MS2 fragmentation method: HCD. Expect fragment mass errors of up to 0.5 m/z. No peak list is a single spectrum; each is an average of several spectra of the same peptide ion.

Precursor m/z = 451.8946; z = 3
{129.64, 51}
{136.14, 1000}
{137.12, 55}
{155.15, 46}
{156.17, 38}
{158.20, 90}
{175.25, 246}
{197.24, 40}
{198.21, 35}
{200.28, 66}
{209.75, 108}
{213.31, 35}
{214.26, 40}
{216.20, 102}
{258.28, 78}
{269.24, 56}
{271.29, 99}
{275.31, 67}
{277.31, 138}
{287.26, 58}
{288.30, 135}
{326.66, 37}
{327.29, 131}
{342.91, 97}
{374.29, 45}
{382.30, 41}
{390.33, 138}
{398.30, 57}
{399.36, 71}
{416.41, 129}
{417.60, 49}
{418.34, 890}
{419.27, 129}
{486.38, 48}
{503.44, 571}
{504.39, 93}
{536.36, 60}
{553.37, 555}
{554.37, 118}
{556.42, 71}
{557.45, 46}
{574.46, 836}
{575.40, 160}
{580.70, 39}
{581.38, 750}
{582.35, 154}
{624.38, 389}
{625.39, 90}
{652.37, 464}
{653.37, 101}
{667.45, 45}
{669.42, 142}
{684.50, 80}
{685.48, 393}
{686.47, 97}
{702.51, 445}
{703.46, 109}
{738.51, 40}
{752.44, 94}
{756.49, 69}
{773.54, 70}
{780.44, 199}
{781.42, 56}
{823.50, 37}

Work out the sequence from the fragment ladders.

The uncharged mass of the precursor at m/z 451.8946 (3+) is 1352.662 Da.

Beginning at water plus a proton (19.018), read the y ions from the C-terminus:
y1 175.25: +156.23 = R
y2 288.30: +113.05 = L/I
y3 416.41: +128.11 = K/Q
y4 503.44: +87.03 = S
y5 574.46: +71.02 = A
y6 702.51: +128.05 = K/Q
y7 773.54: +71.03 = A
From the final y ion to the full peptide (MH+): 580.13 = a stretch of undetermined residues

b series (read from the N-terminus; start 1.007, a proton):
b2 258.28: +257.27 = a gap that fits A + W, or E + K/Q, or R + T (order open)
b? 418.34: +160.06 = a gap that fits C + G (order open)
b? 581.38: +163.04 = Y
b? 652.37: +70.99 = A
b? 780.44: +128.07 = K/Q

From these steps alone: [257.27][160.06]YA(K/Q)AS(K/Q)LR. Leu and Ile weigh the same, so both are written L.

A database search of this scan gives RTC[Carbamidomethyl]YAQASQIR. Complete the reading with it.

Gap 257.27 -> RT (257.149)
Gap 160.06 -> C[Carbamidomethyl] (160.031)
The peptide's calculated mass is 1352.662 Da.

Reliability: 99%
Fragment matches: 175.25 = y1+, 288.30 = y2+, 416.41 = y3+, 503.44 = y4+, 574.46 = y5+, 702.51 = y6+, 773.54 = y7+, 258.28 = b2+, 418.34 = b3+, 209.75 = b3++, 581.38 = b4+, 652.37 = b5+, 780.44 = b6+, 158.20 = y1-NH3+, 271.29 = y2-NH3+, 399.36 = y3-NH3+, 486.38 = y4-NH3+, 556.42 = y5-H2O+, 684.50 = y6-H2O+, 342.91 = y6-H2O++, 756.49 = y7-NH3+, 390.33 = a3+, 553.37 = a4+, 136.14 = imm. Y, 417.60 = y3+ iso1, 419.27 = b3+ iso1, 504.39 = y4+ iso1, 575.40 = y5+ iso1, 582.35 = b4+ iso1, 653.37 = b5+ iso1, 703.46 = y6+ iso1, 781.42 = b6+ iso1